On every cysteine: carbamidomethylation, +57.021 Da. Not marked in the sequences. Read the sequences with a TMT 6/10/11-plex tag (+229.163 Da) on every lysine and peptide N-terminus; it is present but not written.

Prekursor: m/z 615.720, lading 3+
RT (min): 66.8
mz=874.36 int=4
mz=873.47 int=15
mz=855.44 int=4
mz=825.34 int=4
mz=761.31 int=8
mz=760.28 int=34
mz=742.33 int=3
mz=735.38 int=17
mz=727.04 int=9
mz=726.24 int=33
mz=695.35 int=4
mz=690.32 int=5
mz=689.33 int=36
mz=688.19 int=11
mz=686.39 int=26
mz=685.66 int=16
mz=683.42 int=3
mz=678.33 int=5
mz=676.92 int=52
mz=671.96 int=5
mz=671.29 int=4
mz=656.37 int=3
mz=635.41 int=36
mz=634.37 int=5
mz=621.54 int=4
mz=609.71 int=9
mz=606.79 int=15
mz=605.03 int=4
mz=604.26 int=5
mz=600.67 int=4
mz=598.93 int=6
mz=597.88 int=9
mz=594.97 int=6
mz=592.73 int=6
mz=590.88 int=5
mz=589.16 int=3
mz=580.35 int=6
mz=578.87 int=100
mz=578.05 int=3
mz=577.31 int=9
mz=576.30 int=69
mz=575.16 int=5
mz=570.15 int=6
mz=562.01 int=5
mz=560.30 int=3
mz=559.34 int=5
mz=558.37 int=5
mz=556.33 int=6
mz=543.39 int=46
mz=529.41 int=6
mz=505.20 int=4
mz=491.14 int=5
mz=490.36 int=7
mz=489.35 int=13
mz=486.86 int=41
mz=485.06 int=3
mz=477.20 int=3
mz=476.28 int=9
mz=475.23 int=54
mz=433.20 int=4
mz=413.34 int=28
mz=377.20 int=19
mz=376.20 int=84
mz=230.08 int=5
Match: MTLLHFIALTVK (very strong)
Modified residues: only the fixed ones | Elemental formula: C82[13C]8H151N17[15N]2O19S | Theoretical neutral mass: 1844.1363 Da | Matched intensity: 74% | Cleavages seen: 9 of 11 | Protein's organism: Homo sapiens | Observed mass: 1844.138 Da | Stretches of unproven order: M1-L3
Annotation: 376.20 is y1, 377.20 is y1 isotope, 413.34 is b5^2+, 475.23 is y2, 476.28 is y2 isotope, 486.86 is b6^2+, 543.39 is b7^2+, 575.16 is b3, 576.30 is y3, 577.31 is y3 isotope, 578.87 is b8^2+, 609.71 is precursor-18^3+, 635.41 is b9^2+, 676.92 is b10-18^2+, 686.39 is b10^2+, 688.19 is b4, 689.33 is y4, 690.32 is y4 isotope, 735.38 is b11^2+, 760.28 is y5, 761.31 is y5 isotope, 825.34 is b5, 873.47 is y6, 874.36 is y6 isotope

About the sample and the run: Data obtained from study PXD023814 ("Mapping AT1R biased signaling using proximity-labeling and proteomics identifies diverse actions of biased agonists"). The origin of the sample is Homo sapiens. The sample: material: cells (streptavidin-enriched proximity-labeled proteins); genotype: doxycycline-inducible AT1R-APEX overexpression; extract: biotin-streptavidin enrichment; method: TMT multiplexed labeling, Orbitrap. Digestion protease: trypsin. MS2 fragmentation method: CID. Fragment m/z values are accurate only to about 0.5.